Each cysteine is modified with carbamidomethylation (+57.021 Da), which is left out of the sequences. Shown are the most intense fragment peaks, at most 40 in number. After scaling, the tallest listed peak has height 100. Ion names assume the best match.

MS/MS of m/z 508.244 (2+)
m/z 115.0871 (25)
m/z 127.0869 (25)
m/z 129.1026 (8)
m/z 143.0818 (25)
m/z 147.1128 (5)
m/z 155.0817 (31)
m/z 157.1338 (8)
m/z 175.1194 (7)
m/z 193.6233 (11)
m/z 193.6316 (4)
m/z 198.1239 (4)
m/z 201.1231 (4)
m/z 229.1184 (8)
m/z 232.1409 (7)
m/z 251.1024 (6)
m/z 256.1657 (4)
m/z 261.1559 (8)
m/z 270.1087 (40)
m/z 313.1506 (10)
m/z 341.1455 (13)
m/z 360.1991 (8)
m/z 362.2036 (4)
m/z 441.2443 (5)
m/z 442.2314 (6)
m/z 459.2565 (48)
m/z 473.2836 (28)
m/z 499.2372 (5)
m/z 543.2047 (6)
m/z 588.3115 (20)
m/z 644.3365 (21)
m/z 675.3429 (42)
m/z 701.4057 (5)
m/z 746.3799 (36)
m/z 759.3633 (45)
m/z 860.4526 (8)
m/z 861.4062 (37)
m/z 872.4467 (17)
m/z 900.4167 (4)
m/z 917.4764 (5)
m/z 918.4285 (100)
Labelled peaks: [(127.09, "a2+"), (155.08, "b2+"), (175.12, "y1+"), (201.12, "int. DL-CO"), (229.12, "int. DL"), (232.14, "y2+"), (270.11, "b3+"), (313.15, "a4+"), (341.15, "b4+"), (360.20, "y3+"), (473.28, "y4+"), (499.24, "prec-H2O++"), (543.20, "b6+"), (588.31, "y5+"), (675.34, "y6+"), (746.38, "y7+"), (861.41, "y8+"), (900.42, "y9-H2O+"), (918.43, "y9+")]
Peptide call: PGDASDLQGR - 99%
Modifications: none | Theoretical neutral mass: 1014.4730 Da | Share of listed intensity explained: 61% | Cleavages seen: 9 of 9 | Precursor neutral mass: 1014.473 Da

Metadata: The sample is from Homo sapiens. Fragmented using HCD.